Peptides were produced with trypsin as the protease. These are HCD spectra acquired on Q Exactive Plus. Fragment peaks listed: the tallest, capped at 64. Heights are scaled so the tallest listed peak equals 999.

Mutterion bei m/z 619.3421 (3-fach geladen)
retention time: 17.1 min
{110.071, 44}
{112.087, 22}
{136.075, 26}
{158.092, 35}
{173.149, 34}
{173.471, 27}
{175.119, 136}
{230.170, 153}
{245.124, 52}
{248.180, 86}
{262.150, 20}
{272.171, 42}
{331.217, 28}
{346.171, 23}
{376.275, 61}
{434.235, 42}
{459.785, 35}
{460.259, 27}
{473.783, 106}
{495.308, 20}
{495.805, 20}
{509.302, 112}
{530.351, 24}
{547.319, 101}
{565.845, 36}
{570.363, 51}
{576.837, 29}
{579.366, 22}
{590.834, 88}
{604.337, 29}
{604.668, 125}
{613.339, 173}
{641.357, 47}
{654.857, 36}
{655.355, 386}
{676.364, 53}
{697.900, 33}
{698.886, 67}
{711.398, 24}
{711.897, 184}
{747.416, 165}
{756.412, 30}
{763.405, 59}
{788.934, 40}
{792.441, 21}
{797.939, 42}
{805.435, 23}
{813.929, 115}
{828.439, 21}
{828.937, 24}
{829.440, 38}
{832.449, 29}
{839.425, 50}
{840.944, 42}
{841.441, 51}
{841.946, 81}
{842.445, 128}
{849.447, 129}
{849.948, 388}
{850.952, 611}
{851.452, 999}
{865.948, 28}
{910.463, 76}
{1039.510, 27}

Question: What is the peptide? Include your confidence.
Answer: [TMT6plex]-TEK[TMT6plex]EAYEIATSR
ID confidence: very high
Not ruled out: none close

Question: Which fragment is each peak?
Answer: 112.09 (Imm-R-NH3); 136.08 (Imm-Y); 158.09 (y1-NH3); 175.12 (y1); 230.17 (intact tag); 245.12 (y2-NH3); 262.15 (y2); 331.22 (b1); 346.17 (y3-NH3); 434.24 (y4); 460.26 (b2); 473.78 (b4++); 509.30 (b5++); 547.32 (y5); 590.83 (b6++); 613.34 (parent-H2O+++); 655.36 (b7++); 676.36 (y6); 698.89 (y10++); 711.90 (b8++); 747.42 (b9++); 763.41 (y11++); 788.93 (b10-H2O++); 797.94 (b10++); 832.45 (b11-H2O++); 839.43 (y7); 910.46 (y8); 1039.51 (y9)

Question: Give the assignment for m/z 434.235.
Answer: mz=434.235; ion=y4; description=the last 4 residues (ATSR), charge 1+

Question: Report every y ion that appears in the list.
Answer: y1, y2, y4, y5, y6, y7, y8, y9, y10 and y11.